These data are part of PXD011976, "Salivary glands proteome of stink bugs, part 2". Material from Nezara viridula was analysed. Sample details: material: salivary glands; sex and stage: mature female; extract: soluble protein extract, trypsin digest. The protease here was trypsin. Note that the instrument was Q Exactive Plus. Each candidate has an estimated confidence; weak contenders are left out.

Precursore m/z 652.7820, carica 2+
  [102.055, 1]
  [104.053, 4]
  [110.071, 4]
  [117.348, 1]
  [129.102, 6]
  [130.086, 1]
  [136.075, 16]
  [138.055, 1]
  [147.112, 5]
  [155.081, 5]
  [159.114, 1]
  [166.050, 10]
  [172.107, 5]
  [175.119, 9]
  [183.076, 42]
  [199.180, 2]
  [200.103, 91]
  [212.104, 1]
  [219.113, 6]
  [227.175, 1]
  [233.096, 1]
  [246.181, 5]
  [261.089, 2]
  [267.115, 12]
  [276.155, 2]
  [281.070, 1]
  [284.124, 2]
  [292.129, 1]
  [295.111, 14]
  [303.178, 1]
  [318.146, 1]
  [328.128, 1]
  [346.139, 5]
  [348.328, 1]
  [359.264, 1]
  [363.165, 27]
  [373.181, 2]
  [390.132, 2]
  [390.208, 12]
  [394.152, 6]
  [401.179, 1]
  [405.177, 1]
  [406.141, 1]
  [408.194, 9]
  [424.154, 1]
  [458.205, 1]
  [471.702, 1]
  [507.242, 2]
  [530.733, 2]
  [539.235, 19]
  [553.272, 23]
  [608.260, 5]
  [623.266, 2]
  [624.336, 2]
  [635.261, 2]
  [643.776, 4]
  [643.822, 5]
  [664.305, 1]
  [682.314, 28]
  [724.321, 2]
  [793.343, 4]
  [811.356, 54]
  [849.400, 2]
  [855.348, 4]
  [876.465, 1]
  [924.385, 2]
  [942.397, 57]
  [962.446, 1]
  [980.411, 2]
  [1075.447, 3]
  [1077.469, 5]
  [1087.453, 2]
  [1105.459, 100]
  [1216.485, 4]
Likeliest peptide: AQYMEEYSQR
Match confidence: very high, 99%
Monoisotopic mass: 1303.5503 Da
Matched intensity: 80%
Backbone bonds with an ion: 8 of 9
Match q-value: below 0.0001
Precursor neutral mass: 1303.549 Da
Order taken from the database: A1-Q2
Peak assignments:
1105.459,y8
200.103,b2
942.397,y7
811.356,y6
183.076,b2-NH3
682.314,y5
363.165,b3
553.272,y4
136.075,immonium Y
295.111,internal YM
390.208,y3
267.115,internal YM-CO
175.119,y1
346.139,b3-NH3
172.107,a2
608.260,y9-H2O²⁺
1216.485,y9-NH3
793.343,y6-H2O
104.053,immonium M
643.776,p-H2O²⁺
261.089,internal ME
390.132,internal MEE
1087.453,y8-H2O
373.181,y3-NH3
924.385,y7-H2O
471.702,y7²⁺
303.178,y2
664.305,y5-H2O
424.154,internal YME
292.129,internal QY
233.096,internal ME-CO
102.055,immonium E
406.141,internal YME-H2O